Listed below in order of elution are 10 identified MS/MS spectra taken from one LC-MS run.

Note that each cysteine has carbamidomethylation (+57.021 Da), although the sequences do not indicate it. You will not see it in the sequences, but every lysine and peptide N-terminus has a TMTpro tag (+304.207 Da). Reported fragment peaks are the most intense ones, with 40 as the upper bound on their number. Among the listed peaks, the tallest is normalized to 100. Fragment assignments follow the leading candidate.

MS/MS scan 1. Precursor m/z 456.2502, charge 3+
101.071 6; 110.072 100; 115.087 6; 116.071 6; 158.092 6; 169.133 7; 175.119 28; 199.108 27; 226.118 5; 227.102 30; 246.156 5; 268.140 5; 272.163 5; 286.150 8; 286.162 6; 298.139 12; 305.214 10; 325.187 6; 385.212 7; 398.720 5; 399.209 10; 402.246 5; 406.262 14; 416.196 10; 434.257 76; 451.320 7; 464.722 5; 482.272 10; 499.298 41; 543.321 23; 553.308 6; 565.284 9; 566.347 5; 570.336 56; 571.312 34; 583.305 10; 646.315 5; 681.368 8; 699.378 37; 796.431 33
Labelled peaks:
- y1 +R, 175.119
- y3 +VQ, 402.246
- y4 +P, 499.298
- y5 +A, 570.336
- y6 +E, 699.378
- y7 +P, 796.431
- y7^2, 398.720
- b1 +E, 434.257
- b2 +H, 571.312
- b2^2, 286.162
- b4^2 +PE, 399.209
- y1-NH3, 158.092
- y2-NH3, 286.150
- y4-NH3, 482.272
- y6-H2O, 681.368
- b2-H2O, 553.308
- a1, 406.262
- a2, 543.321
- int(PE-CO), 199.108
- int(PE), 227.102
- int(PEA), 298.139
- int(PVQ), 325.187
- Q immonium, 101.071
- H immonium, 110.072
- intact tag, 305.214
Sequences that fit:
* EHPEAPVQR 0.99
Intensity explained: 86%; Organism: Homo sapiens

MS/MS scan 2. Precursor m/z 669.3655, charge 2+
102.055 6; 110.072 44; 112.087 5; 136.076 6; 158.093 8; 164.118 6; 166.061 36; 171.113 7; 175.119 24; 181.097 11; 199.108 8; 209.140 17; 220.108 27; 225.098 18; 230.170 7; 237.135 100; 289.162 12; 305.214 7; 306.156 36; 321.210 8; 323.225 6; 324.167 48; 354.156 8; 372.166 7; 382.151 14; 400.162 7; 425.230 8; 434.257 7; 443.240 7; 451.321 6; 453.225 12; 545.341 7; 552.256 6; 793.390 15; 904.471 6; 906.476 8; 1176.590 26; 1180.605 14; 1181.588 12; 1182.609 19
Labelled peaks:
- y1 +R, 175.119
- y5, 545.341
- y8 +TEE, 904.471
- b1 +E, 434.257
- b4 +TEE, 793.390
- b5 +L, 906.476
- y1-NH3, 158.093
- E immonium, 102.055
- R-NH3 immonium, 112.087
- intact tag, 305.214
Sequences that fit:
* ETEELVASR 0.90
Intensity explained: 15%; Organism: Homo sapiens

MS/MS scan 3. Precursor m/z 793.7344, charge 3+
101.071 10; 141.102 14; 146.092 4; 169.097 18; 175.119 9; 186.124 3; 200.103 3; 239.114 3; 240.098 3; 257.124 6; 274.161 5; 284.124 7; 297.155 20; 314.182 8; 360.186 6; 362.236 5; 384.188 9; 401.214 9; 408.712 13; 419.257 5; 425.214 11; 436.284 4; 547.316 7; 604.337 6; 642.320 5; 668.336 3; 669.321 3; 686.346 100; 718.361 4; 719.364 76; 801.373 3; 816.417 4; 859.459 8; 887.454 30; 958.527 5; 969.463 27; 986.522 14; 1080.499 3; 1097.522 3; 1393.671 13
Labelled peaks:
- y1 +R, 175.119
- y3 +PE, 401.214
- y6 +PST, 686.346
- y7 +D, 801.373
- y9 +PA, 969.463
- y10 +Q, 1097.522
- y13 +PAQ, 1393.671
- b1 +G, 362.236
- b2 +G, 419.257
- b3 +Q, 547.316
- b4 +G, 604.337
- b5 +D, 719.364
- b6 +P, 816.417
- b7 +A, 887.454
- b8 +V, 986.522
- y3-NH3, 384.188
- y6-H2O, 668.336
- y6-NH3, 669.321
- y10-NH3, 1080.499
- a7, 859.459
- a8, 958.527
- int(PA-CO), 141.102
- int(PA), 169.097
- int(AQ), 200.103
- int(QQ), 257.124
- int(DPA), 284.124
- int(PAQ), 297.155
- int(PAQQ), 425.214
- Q immonium, 101.071
Sequences that fit:
* GGQGDPAVPAQQPADPSTPER 0.99
Intensity explained: 88%; Organism: Homo sapiens

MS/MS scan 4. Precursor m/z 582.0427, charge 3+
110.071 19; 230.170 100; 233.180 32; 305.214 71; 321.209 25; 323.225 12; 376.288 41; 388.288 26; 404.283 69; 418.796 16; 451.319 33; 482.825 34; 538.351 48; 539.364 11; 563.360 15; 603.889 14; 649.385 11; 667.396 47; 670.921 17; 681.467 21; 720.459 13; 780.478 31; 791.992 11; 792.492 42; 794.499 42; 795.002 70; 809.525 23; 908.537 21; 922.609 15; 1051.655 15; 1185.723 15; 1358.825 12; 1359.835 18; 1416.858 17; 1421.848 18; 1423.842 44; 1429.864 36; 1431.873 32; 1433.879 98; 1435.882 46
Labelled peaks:
- y1 +K, 451.319
- y2 +S, 538.351
- y3 +E, 667.396
- y4 +I, 780.478
- y5 +Q, 908.537
- y6^2 +K, 670.921
- b1 +V, 404.283
- b2^2 +K, 418.796
- b3^2 +Q, 482.825
- b4^2 +I, 539.364
- b5^2 +E, 603.889
- y3-H2O, 649.385
- a1, 376.288
- intact tag, 305.214
Sequences that fit:
* VKQIESK 0.99
Intensity explained: 36%; Organism: Homo sapiens

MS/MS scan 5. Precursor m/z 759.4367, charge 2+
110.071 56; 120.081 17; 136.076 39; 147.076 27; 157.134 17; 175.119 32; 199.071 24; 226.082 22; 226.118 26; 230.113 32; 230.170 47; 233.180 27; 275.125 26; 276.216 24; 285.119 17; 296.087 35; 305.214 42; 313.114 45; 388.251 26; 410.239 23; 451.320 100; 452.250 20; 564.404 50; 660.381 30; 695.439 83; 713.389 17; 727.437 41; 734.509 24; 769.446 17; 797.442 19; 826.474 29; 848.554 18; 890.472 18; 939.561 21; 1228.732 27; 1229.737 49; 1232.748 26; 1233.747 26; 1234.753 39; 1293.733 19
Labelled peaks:
- y1 +K, 451.320
- y2 +L, 564.404
- y4 +GI, 734.509
- y5 +N, 848.554
- b1 +M[+15.9949], 452.250
- b6-CH4SO, 890.472
- precursor-CH4SO^2, 727.437
- intact tag, 305.214
Sequences that fit:
* M[+15.9949]M[+15.9949]ANGILK 0.99
Intensity explained: 25%; Organism: Homo sapiens

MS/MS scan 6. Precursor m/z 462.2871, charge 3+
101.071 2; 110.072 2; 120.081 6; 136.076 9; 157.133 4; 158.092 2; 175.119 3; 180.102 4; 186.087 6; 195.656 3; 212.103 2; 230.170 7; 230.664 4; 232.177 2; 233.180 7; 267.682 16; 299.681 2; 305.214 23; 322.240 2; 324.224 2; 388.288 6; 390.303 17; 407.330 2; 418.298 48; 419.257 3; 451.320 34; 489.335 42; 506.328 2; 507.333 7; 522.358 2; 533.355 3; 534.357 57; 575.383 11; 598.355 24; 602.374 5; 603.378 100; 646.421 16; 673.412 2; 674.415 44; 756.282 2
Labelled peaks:
- y1 +K, 451.320
- y2 +M[+15.9949], 598.355
- y2^2, 299.681
- b1 +I, 418.298
- b2 +A, 489.335
- b3 +N, 603.378
- b4 +A, 674.415
- y2-CH4SO, 534.357
- y2-CH4SO^2, 267.682
- a1, 390.303
- a3, 575.383
- a4, 646.421
- int(AN-CO), 158.092
- int(AN), 186.087
- intact tag, 305.214
Sequences that fit:
* IANAIM[+15.9949]K 0.99
Intensity explained: 82%; Organism: Homo sapiens

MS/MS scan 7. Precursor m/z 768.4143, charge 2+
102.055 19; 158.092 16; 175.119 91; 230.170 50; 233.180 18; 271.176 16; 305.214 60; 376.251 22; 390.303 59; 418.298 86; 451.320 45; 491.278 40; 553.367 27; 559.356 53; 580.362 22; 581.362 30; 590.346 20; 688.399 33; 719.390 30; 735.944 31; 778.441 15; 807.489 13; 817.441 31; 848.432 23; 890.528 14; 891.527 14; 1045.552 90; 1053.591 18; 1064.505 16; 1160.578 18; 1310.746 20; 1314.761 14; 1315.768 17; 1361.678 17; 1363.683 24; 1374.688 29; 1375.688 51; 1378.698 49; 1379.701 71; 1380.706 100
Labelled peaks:
- y1 +R, 175.119
- y5, 559.356
- y6 +E, 688.399
- y7 +E, 817.441
- y9 +VE, 1045.552
- y10 +D, 1160.578
- b1 +A, 376.251
- b2 +D, 491.278
- b3 +V, 590.346
- b4 +E, 719.390
- b5 +E, 848.432
- b7 +ES, 1064.505
- y1-NH3, 158.092
- y2-NH3, 271.176
- E immonium, 102.055
- intact tag, 305.214
Sequences that fit:
* ADVEEESLALR 0.99
Intensity explained: 41%; Organism: Homo sapiens

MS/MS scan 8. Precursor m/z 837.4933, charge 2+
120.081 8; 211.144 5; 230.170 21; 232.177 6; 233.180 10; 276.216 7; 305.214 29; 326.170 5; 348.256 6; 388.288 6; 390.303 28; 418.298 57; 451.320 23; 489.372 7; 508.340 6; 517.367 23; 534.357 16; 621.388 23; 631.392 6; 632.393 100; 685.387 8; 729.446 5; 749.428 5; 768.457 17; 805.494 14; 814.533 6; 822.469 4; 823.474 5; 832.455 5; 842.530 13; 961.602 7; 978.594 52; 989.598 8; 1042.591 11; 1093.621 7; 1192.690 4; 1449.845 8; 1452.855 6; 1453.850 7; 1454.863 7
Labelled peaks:
- y1 +K, 451.320
- y3 +SM[+15.9949], 685.387
- y4 +F, 832.455
- y6 +PL, 1042.591
- b1 +L, 418.298
- b2 +V, 517.367
- b3 +D, 632.393
- b4 +P, 729.446
- b5 +L, 842.530
- b6 +F, 989.598
- y2-CH4SO, 534.357
- y3-CH4SO, 621.388
- y4-CH4SO, 768.457
- y6-CH4SO, 978.594
- y7-CH4SO, 1093.621
- y8-CH4SO, 1192.690
- a1, 390.303
- a2, 489.372
- a5, 814.533
- a6, 961.602
- precursor-CH4SO^2, 805.494
- int(PL), 211.144
- int(DPL), 326.170
- F immonium, 120.081
- intact tag, 305.214
Sequences that fit:
* LVDPLFSM[+15.9949]K 0.99
Intensity explained: 81%; Organism: Homo sapiens

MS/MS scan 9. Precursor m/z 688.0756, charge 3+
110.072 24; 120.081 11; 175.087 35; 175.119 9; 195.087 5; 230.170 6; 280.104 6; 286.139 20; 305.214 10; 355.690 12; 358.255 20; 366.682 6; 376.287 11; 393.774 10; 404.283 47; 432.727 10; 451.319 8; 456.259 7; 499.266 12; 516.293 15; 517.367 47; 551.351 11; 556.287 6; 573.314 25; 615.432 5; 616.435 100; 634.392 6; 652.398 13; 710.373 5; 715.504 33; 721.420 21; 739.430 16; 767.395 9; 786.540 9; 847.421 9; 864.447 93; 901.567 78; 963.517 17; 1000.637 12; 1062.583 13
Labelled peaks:
- y1 +R, 175.119
- y4 +PPF, 516.293
- y5 +G, 573.314
- y6 +H, 710.373
- y6^2, 355.690
- y7 +G, 767.395
- y8 +P, 864.447
- y8^2, 432.727
- y9 +V, 963.517
- y10 +V, 1062.583
- b1 +V, 404.283
- b2 +L, 517.367
- b3 +V, 616.435
- b4 +V, 715.504
- b5 +A, 786.540
- b6 +D, 901.567
- b7 +V, 1000.637
- y4-NH3, 499.266
- y5-NH3, 556.287
- y8-NH3, 847.421
- a1, 376.287
- int(GH), 195.087
- int(VAD), 286.139
- H immonium, 110.072
- F immonium, 120.081
- intact tag, 305.214
Sequences that fit:
* VLVVADVVVPGHGPPFR 0.99
Intensity explained: 79%; Organism: Homo sapiens

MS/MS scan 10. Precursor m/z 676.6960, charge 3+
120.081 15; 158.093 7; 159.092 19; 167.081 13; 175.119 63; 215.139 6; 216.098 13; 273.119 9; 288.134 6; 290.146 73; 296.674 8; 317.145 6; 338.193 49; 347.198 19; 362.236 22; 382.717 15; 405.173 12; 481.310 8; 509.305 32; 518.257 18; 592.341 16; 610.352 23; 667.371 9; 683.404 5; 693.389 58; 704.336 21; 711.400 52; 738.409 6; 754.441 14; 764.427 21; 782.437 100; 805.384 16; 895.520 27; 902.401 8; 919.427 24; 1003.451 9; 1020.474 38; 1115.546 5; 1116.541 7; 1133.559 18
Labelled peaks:
- y1 +R, 175.119
- y2 +D, 290.146
- y3 +D, 405.173
- y4 +L, 518.257
- y5 +W, 704.336
- y6 +T, 805.384
- y7 +N, 919.427
- y8 +T, 1020.474
- y9 +L, 1133.559
- b1 +G, 362.236
- b2 +F, 509.305
- b3 +T, 610.352
- b4 +T, 711.400
- b5 +A, 782.437
- b6 +I, 895.520
- y1-NH3, 158.093
- y2-NH3, 273.119
- y7-NH3, 902.401
- y8-NH3, 1003.451
- y9-H2O, 1115.546
- y9-NH3, 1116.541
- b3-H2O, 592.341
- b4-H2O, 693.389
- b5-H2O, 764.427
- a2, 481.310
- a4, 683.404
- a5, 754.441
- int(LT), 215.139
- int(TN), 216.098
- int(TW), 288.134
- int(TNT), 317.145
- F immonium, 120.081
- W immonium, 159.092
Sequences that fit:
* GFTTAILTNTWLDDR 0.99
Intensity explained: 87%; Organism: Homo sapiens

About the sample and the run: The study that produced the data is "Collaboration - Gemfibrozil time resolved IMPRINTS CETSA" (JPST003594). Species sampled: Homo sapiens. Proteins were cut into peptides with trypsin. MS instrument: Q Exactive | fragmentation: HCD.